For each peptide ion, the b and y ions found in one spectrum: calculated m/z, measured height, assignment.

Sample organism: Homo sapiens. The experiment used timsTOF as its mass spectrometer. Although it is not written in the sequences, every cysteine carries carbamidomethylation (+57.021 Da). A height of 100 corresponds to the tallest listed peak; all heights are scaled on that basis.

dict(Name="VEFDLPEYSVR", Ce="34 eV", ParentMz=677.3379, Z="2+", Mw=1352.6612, mz=np.array([361.219, 376.187, 491.214, 524.283, 604.298, 653.325, 750.378, 863.462, 978.489, 1080.488, 1125.557, 1254.600]), height=np.array([54, 64, 24, 28, 99, 31, 100, 32, 40, 32, 40, 17]), label=["y3", "b3", "b4", "y4", "b5", "y5", "y6", "y7", "y8", "b9", "y9", "y10"])

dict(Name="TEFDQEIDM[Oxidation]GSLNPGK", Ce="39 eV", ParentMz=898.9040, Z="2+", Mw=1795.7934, mz=np.array([301.187, 415.230, 621.251, 672.367, 819.403, 863.378, 934.430, 978.405, 1047.514, 1125.440, 1176.557, 1269.494, 1382.578, 1496.621]), height=np.array([66, 52, 50, 100, 51, 76, 30, 48, 46, 23, 21, 39, 34, 23]), label=["y3", "y4", "b5", "y7", "y8", "b7", "y9", "b8", "y10", "b9", "y11", "b11", "b12", "b13"])

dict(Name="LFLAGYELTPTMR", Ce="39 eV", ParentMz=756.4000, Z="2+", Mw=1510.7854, mz=np.array([261.160, 306.159, 374.244, 407.207, 445.281, 502.302, 504.260, 605.308, 665.366, 718.392, 794.408, 847.434, 907.492, 1008.540, 1010.498, 1067.519, 1138.556, 1251.640, 1398.709]), height=np.array([97, 19, 47, 14, 16, 31, 73, 54, 25, 85, 16, 18, 17, 20, 53, 83, 100, 31, 11]), label=["b2", "y2", "b3", "y3", "b4", "b5", "y4", "y5", "b6", "y6", "b7", "y7", "b8", "b9", "y8", "y9", "y10", "y11", "y12"])

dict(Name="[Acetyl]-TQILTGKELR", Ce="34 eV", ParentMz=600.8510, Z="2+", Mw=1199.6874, mz=np.array([385.208, 545.341, 599.340, 602.362, 703.410, 816.494]), height=np.array([18, 24, 16, 70, 22, 100]), label=["b3", "y4", "b5", "y5", "y6", "y7"])

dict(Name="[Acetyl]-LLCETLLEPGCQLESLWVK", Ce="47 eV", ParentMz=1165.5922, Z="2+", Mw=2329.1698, mz=np.array([429.217, 432.261, 545.345, 558.259, 632.377, 659.307, 761.419, 772.391, 874.503, 885.475, 1002.562, 1014.518, 1111.570, 1162.593, 1219.614, 1316.667, 1445.709, 1558.793]), height=np.array([50, 35, 55, 34, 25, 47, 60, 15, 31, 100, 28, 75, 29, 29, 29, 48, 25, 26]), label=["b3", "y3", "y4", "b4", "y5", "b5", "y6", "b6", "y7", "b7", "y8", "b8", "b9", "y9", "y10", "y11", "y12", "y13"])